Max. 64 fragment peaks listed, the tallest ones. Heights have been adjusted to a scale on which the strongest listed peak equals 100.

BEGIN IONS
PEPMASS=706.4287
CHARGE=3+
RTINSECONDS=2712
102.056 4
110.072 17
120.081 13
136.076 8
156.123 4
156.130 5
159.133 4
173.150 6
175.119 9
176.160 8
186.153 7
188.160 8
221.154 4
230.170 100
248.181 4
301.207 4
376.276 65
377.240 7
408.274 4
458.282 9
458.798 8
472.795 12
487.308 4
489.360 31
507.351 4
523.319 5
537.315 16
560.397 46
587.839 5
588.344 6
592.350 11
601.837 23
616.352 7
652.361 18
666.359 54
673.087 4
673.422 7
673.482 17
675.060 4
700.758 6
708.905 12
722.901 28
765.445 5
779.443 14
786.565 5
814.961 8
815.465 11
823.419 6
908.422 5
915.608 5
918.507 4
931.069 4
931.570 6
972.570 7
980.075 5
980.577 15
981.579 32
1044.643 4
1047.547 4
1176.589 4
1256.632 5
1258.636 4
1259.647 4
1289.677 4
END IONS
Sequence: [TMT6plex]-K[Succinyl]K[TMT6plex]EEEELIALK[TMT6plex] - fairly confident, 90%
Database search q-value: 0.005 | Neutral mass: 2116.264 Da
Fragment annotation: 376.276 y1 | 489.360 y2 | 560.397 y3 | 673.482 y4 | 786.565 y5 | 915.608 y6 | 1044.643 y7 | 458.282 b1 | 408.274 b2^2 | 472.795 b3^2 | 537.315 b4^2 | 601.837 b5^2 | 666.359 b6^2 | 722.901 b7^2 | 779.443 b8^2 | 814.961 b9^2 | 700.758 precursor-NH3^3 | 487.308 K[TMT6plex]E internal | 616.352 K[TMT6plex]EE internal | 102.056 imm E | 230.170 intact tag | 815.465 b9^2+i

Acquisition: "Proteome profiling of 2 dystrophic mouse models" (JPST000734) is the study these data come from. The sample is from Mus musculus. Experimental condition: strain: C57BL/6 background; material: tibialis anterior muscle; health: mixed: healthy and Duchenne muscular dystrophy models; time: 80 weeks of age; multiplexed genotypes: wild type, mdx, mdx52 (3 mice each); fraction: IEF fraction 47. Enzyme used for proteolysis: trypsin. Fragmentation: HCD; instrument: Q Exactive.